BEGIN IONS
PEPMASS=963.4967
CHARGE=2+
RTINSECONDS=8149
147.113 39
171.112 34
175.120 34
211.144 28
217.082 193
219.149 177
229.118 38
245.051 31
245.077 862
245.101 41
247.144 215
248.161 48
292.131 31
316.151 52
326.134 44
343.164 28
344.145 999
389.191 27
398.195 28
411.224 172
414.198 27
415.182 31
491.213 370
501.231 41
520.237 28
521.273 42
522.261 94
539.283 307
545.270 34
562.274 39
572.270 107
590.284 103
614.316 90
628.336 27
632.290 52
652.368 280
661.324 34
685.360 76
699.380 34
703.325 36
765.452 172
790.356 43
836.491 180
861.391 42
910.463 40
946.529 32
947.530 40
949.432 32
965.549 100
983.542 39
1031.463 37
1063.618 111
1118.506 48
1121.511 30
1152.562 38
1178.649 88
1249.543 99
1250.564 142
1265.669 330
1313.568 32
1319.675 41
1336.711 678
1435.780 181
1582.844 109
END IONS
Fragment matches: 147.113 -> y1; 248.161 -> y2; 411.224 -> y3; 539.283 -> y4; 652.368 -> y5; 765.452 -> y6; 836.491 -> y7; 1063.618 -> y9; 1178.649 -> y10; 1265.669 -> y11; 1336.711 -> y12; 1435.780 -> y13; 1582.844 -> y14; 245.077 -> b2; 344.145 -> b3; 491.213 -> b4; 590.284 -> b5; 661.324 -> b6; 521.273 -> y4-H2O; 522.261 -> y4-NH3; 946.529 -> y8-H2O; 1319.675 -> y12-NH3; 326.134 -> b3-H2O; 572.270 -> b5-H2O; 217.082 -> a2; 316.151 -> a3; 171.112 -> internal VA; 219.149 -> internal VF-CO; 229.118 -> internal EV; 247.144 -> internal VF; 292.131 -> internal QY; 343.164 -> internal DVQ; 414.198 -> internal DVQA
Shortlist: {"DEVFVASDVQALIQYTK": "99%"}
Elemental formula: C87H136N20O29; Theoretical neutral mass: 1924.9782 Da; Error: +0.3 ppm; Matched intensity: 81%; Backbone bonds with an ion: 14 of 16; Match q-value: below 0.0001; Source protein: Glutamine--fructose-6-phosphate aminotransferase [isomerizing] (glmS, A0A1Z3N4T2); Order not shown by the fragments: D1-E2, V9-Q10

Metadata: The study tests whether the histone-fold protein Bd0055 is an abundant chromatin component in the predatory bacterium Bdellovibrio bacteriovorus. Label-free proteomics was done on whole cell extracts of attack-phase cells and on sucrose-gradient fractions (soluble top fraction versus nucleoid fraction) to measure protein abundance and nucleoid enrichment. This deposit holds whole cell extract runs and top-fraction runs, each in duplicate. Sample conditions: organism: Bdellovibrio bacteriovorus; material: cells; extract: whole cell extract; method: Q Exactive, HCD, 120 min gradient. Proteolysis: trypsin. Precursors were fragmented using HCD.